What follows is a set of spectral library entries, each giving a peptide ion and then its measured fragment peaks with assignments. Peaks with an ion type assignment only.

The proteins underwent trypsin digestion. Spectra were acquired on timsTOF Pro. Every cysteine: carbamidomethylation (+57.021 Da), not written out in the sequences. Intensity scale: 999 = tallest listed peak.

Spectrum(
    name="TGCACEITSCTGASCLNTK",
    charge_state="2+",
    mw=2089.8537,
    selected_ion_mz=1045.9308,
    msms=[(362.199, 13, "y3"), (550.171, 17, "b5"), (635.318, 22, "y5"), (679.212, 35, "b6"), (722.344, 38, "y6"), (764.303, 13, "a7"), (792.296, 68, "b7"), (793.382, 11, "y7"), (850.407, 26, "y8"), (893.341, 29, "b8"), (951.451, 27, "y9"), (980.372, 13, "b9"), (1111.483, 24, "y10"), (1198.508, 35, "y11"), (1299.562, 49, "y12"), (1932.778, 13, "y17"), (2090.849, 999, "precursor")]
)
Probability correct: 99%

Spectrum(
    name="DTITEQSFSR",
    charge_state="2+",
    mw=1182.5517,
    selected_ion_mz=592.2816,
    msms=[(409.217, 56, "y3"), (413.202, 77, "b4-H2O"), (496.248, 109, "y4"), (526.267, 21, "y9-NH3^2+"), (560.260, 21, "b5"), (583.275, 37, "precursor-H2O^2+"), (624.310, 385, "y5"), (735.344, 75, "y6-H2O"), (753.352, 370, "y6"), (757.337, 22, "b7-H2O"), (836.384, 104, "y7-H2O"), (854.401, 999, "y7"), (967.488, 224, "y8")]
)
Probability correct: 99%